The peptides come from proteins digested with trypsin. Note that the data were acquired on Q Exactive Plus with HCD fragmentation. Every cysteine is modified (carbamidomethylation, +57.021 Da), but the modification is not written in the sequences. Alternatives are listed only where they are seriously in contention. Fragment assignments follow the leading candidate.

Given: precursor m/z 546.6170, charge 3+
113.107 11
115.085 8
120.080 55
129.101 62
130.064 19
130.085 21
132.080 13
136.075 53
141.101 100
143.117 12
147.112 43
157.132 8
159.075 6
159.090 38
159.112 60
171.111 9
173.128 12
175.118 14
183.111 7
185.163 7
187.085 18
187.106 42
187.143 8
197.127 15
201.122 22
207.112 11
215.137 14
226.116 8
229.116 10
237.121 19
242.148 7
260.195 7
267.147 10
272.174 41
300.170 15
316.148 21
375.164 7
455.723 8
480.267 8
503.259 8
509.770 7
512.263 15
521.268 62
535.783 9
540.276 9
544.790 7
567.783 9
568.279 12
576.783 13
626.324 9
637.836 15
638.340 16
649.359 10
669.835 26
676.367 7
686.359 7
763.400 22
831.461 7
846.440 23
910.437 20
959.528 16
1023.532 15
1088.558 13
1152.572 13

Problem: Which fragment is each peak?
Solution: 129.10 -> y1-H2O, 130.09 -> y1-NH3, 136.08 -> immonium Y, 147.11 -> y1, 159.09 -> immonium W, 272.17 -> a2, 300.17 -> b2, 316.15 -> internal-SVE, 375.16 -> internal-LM(ox)N, 455.72 -> y8(2+), 480.27 -> y9-CH4SO(2+), 503.26 -> internal-LM(ox)NK, 512.26 -> y9(2+), 521.27 -> y5, 544.79 -> y10-CH4SO(2+), 567.78 -> y10-H2O(2+), 568.28 -> y10-NH3(2+), 576.78 -> y10(2+), 626.32 -> y11(2+), 637.84 -> y12-CH4SO(2+), 638.34 -> y12-CH4SO(2+) iso1, 649.36 -> y6, 669.84 -> y12(2+), 763.40 -> y7, 846.44 -> y8-CH4SO, 910.44 -> y8, 959.53 -> y9-CH4SO, 1023.53 -> y9, 1088.56 -> y10-CH4SO, 1152.57 -> y10

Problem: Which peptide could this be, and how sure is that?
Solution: IWSVELM(ox)NKPGGYK
Confidence: 99%

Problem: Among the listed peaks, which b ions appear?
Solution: b2.

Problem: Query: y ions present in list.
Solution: y1, y5, y6, y7, y8, y9, y10, y11 and y12.